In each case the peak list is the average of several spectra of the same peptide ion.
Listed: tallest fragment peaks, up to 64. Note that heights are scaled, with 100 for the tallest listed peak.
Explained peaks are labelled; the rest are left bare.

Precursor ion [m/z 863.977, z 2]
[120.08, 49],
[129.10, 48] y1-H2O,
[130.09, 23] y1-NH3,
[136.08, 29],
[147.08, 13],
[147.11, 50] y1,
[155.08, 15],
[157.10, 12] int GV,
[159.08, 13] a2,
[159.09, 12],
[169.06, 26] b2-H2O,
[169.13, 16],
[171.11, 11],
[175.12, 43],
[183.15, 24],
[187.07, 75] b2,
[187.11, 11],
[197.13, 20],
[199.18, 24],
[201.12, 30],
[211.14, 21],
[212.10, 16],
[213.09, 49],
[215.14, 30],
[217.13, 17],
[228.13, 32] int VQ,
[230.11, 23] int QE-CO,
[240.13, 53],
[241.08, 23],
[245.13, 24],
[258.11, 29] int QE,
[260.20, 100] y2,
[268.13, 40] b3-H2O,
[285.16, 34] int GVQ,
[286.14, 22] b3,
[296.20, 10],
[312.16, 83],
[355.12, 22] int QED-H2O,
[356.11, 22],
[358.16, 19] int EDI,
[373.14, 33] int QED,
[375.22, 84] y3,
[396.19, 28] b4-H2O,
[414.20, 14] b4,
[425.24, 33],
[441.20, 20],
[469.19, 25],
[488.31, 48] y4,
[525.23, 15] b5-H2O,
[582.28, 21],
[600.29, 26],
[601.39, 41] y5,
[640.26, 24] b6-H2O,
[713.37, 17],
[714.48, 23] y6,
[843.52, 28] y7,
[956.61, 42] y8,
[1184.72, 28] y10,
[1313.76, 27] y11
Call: EGVQEDILEILLN(+0.98)LK
Est. probability: 99%
Other candidates: none close
Molecular formula: C77H131N17O27
Monoisotopic mass: 1725.9400 Da
Matched intensity: 56%
Protein match: DNA-directed RNA polymerase subunit alpha (rpoA, P0A7Z4)
Protein positions: 72-86
Species: Escherichia coli
Order taken from the database: E1-G2, D6-I7

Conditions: Origin (species): Escherichia coli. Fragmentation: HCD.